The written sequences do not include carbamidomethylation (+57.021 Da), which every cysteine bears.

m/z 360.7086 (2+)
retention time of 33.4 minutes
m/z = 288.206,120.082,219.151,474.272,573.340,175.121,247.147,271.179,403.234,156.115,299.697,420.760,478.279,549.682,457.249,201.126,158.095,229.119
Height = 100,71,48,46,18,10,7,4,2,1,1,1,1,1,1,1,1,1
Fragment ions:
y1 175.121
y2 288.206
y3 403.234
y4 474.272
y5 573.340
b2 247.147
y1-NH3 158.095
y2-NH3 271.179
y4-NH3 457.249
a2 219.151
int. DL-CO 201.126
int. DL 229.119
imm F 120.082
Plausible peptides:
* FVADLR [0.99]
Modifications: none
Molecular formula: C33H53N9O9
Calculated mass: 719.3966 Da
Error: +8.3 ppm
Cleavages seen: 5 of 5
Organism: Homo sapiens

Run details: The sample was obtained from Homo sapiens. Enzyme: trypsin. Fragmented by HCD.